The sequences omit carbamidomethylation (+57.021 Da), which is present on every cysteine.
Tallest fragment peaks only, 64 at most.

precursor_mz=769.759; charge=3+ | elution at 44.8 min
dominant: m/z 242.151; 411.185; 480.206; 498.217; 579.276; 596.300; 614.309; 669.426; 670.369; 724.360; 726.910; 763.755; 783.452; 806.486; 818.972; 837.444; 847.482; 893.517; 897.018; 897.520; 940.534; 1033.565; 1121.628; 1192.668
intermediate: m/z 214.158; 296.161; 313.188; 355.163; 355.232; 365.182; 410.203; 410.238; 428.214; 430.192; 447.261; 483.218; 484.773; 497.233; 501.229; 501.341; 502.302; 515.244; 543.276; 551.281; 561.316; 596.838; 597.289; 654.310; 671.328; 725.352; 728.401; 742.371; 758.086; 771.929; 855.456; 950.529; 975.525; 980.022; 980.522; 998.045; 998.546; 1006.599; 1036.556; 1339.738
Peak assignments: {"501.341": "y5", "669.426": "y7", "806.486": "y8", "893.517": "y9", "447.261": "y9++", "1006.599": "y10", "1121.628": "y11", "561.316": "y11++", "1192.668": "y12", "596.838": "y12++", "1339.738": "y13", "670.369": "y13++", "726.910": "y14++", "783.452": "y15++", "818.972": "y16++", "847.482": "y17++", "897.018": "y18++", "940.534": "y19++", "998.045": "y20++", "1033.565": "y21++", "242.151": "b2", "313.188": "b3", "428.214": "b4", "515.244": "b5", "614.309": "b6", "671.328": "b7", "742.371": "b8", "855.456": "b9", "296.161": "b3-NH3", "410.203": "b4-H2O", "411.185": "b4-NH3", "497.233": "b5-H2O", "498.217": "b5-NH3", "596.300": "b6-H2O", "597.289": "b6-NH3", "654.310": "b7-NH3", "724.360": "b8-H2O", "725.352": "b8-NH3", "837.444": "b9-H2O", "950.529": "b10-H2O", "980.022": "b20-H2O++", "980.522": "b20-NH3++", "1036.556": "b21-H2O++", "763.755": "precursor-H2O+++", "355.232": "internal GAIL", "897.520": "y18++ M+1", "998.546": "y20++ M+1"}
Call: QIADSVGAILFADISHPAGLIAK
Chance of being right: 0.99
Modifications: none
Monoisotopic mass: 2306.2634 Da
Share of listed intensity explained: 85%
Bond coverage: 16 of 22
Observed mass: 2306.255 Da
Residues whose order the peaks leave open: Q1-I2, P17-A18, G19-K23

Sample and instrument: The sample was obtained from Flavobacterium sp. F52. Recorded for this sample: strain: DSM2064 (UW101); material: whole cells; medium: minimal A medium with xyloglucan. Protein cleavage by trypsin. The data come from Orbitrap Fusion.